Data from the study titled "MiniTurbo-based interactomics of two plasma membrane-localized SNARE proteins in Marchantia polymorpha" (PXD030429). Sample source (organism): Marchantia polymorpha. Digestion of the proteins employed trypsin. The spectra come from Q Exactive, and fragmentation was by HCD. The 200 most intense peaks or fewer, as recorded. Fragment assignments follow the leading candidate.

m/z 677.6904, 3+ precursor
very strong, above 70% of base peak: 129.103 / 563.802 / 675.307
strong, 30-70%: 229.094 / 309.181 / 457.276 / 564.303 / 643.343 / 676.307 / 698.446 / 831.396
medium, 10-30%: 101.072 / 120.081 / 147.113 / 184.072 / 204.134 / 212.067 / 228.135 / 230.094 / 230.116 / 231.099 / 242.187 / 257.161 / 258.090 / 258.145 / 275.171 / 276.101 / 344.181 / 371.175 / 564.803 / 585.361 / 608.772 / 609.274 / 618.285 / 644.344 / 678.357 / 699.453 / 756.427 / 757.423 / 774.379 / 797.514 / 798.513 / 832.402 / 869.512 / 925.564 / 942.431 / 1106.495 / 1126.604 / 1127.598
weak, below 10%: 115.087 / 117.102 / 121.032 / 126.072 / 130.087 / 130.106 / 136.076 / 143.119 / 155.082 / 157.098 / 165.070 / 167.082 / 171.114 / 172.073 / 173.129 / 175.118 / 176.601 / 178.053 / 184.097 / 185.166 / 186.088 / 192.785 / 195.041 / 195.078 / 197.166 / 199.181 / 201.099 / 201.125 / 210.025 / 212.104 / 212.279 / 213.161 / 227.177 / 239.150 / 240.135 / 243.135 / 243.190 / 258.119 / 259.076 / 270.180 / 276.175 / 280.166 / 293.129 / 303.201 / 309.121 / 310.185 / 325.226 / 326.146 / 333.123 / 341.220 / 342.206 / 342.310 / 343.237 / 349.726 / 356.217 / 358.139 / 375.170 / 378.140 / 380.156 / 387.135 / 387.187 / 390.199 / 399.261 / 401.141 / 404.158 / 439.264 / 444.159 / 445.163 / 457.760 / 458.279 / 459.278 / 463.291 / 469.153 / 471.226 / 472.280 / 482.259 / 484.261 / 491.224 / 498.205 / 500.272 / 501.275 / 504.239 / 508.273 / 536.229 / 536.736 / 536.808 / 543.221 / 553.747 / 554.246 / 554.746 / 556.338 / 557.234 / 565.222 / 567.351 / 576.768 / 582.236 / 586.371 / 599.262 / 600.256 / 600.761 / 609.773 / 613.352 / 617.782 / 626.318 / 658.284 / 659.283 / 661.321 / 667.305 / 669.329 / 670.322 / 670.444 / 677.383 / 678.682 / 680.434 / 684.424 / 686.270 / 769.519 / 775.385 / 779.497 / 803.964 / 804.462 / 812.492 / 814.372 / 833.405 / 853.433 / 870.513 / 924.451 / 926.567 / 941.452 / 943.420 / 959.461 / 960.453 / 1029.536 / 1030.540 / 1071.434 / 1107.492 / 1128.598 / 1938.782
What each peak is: {"147.113": "y1+", "275.171": "y2+", "390.199": "y3+", "504.239": "y4+", "618.285": "y5+", "675.307": "y6+", "774.379": "y7+", "831.396": "y8+", "959.461": "y9+", "1106.495": "y10+", "553.747": "y10++", "617.782": "y11++", "242.187": "b2+", "343.237": "b3+", "472.280": "b4+", "585.361": "b5+", "698.446": "b6+", "349.726": "b6++", "797.514": "b7+", "399.261": "b7++", "463.291": "b8++", "536.808": "b9++", "129.103": "y1-H2O+", "130.087": "y1-NH3+", "257.161": "y2-H2O+", "258.145": "y2-NH3+", "658.284": "y6-NH3+", "814.372": "y8-NH3+", "941.452": "y9-H2O+", "942.431": "y9-NH3+", "471.226": "y9-H2O++", "608.772": "y11-H2O++", "325.226": "b3-H2O+", "567.351": "b5-H2O+", "680.434": "b6-H2O+", "779.497": "b7-H2O+", "769.519": "a7+", "333.123": "internal-M(ox)QG", "341.220": "internal-LVQ", "344.181": "internal-TEL", "356.217": "internal-ELL", "358.139": "internal-NDQ", "375.170": "internal-VQM(ox)", "401.141": "internal-GNND", "404.158": "internal-QM(ox)Q", "101.072": "imm Q", "130.106": "y1-H2O+ 13C", "243.190": "b2+ 13C", "276.175": "y2+ 13C", "554.246": "y10++ 13C", "554.746": "y10++ 13C2", "609.274": "y11-H2O++ 13C", "609.773": "y11-H2O++ 13C2", "659.283": "y6-NH3+ 13C", "676.307": "y6+ 13C", "699.453": "b6+ 13C", "775.385": "y7+ 13C", "798.513": "b7+ 13C", "832.402": "y8+ 13C", "833.405": "y8+ 13C2", "1107.492": "y10+ 13C"}
Best hit: IKTELLVQM(ox)QGVGNNDQK
Match probability: 0.99
Matched intensity: 43%
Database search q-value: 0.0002
From protein: Vesicle-fusing ATPase (AXG93_1847s1450, A0A176VH70)
Measured neutral mass: 2030.049 Da
Residues the ladder does not order: I1-K2
Probable second peptide in the scan: NNPC(cam)LIGEPGVGK, 2+, precursor 677.84. Ions: y2+ 204.134, b2+ 229.094, y3+ 303.201, b3+ 326.146, y5+ 457.276, b5+ 599.262, y7+ 643.343, y8+ 756.427, y9+ 869.512, y10+ 1029.536